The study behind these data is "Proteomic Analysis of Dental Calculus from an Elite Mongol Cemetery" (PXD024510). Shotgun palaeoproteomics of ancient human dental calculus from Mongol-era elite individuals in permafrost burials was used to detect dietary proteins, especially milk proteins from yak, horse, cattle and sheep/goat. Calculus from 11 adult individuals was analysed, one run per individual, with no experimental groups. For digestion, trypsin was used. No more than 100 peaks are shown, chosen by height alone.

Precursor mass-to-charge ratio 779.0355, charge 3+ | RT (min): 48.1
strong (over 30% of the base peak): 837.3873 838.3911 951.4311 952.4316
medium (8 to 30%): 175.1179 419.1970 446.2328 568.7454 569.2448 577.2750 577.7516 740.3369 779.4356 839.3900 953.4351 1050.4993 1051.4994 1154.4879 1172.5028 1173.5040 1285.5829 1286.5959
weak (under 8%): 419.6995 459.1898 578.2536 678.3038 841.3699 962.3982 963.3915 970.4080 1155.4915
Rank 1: KYEQEYETTLVNPYMAAER, confident
Precursor mass error: +0.4 ppm
Intensity explained: 90%
Bond coverage: 11 of 18
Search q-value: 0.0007
Peak assignments:
mz,ion
175.1179,y1
419.1970,y7 2+
419.6995,y7 2+ iso1
446.2328,y4
577.2750,y5
577.7516,b9-H2O 2+
578.2536,b9-H2O 2+ iso1
678.3038,b5
740.3369,y6
837.3873,y7
838.3911,y7 iso1
839.3900,y7 iso2
841.3699,b6
951.4311,y8
952.4316,y8 iso1
953.4351,y8 iso2
970.4080,b7
1050.4993,y9
1051.4994,y9 iso1
1154.4879,b9-H2O
1155.4915,b9-H2O iso1
1172.5028,b9
1173.5040,b9 iso1
1285.5829,b10
1286.5959,b10 iso1